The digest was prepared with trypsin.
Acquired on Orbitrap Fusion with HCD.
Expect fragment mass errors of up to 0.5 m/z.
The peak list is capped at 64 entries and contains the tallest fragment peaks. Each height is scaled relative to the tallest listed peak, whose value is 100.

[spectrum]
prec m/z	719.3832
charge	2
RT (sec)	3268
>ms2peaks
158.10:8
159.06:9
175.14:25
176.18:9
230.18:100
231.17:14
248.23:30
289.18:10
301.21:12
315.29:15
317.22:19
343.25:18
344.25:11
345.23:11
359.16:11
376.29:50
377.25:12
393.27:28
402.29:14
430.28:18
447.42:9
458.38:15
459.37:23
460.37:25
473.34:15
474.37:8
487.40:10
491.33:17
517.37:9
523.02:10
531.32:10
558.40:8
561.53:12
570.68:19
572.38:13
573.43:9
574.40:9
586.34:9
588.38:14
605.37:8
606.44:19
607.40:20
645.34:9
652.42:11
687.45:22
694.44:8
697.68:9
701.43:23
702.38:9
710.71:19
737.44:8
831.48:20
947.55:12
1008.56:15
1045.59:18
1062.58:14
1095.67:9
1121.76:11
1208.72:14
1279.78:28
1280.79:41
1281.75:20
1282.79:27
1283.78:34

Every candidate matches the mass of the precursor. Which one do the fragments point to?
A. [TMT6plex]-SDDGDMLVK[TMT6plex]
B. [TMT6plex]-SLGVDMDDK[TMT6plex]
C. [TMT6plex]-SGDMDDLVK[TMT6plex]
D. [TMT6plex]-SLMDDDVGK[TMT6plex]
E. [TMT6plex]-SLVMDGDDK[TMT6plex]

Best fit: B
The number of matched b and y ions is 6 for A, 14 for B, 6 for C, 7 for D and 10 for E.

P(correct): 99%
Peaks accounted for: {"289.18": "a1", "317.22": "b1", "376.29": "y1", "377.25": "y1 iso1", "402.29": "a2", "430.28": "b2", "459.37": "a3", "473.34": "y2-H2O", "487.40": "b3", "491.33": "y2", "558.40": "a4", "561.53": "y8^2", "586.34": "b4", "588.38": "y3-H2O", "606.44": "y3", "701.43": "b5", "702.38": "b5 iso1", "737.44": "y4", "947.55": "b7", "1008.56": "y7", "1062.58": "b8"}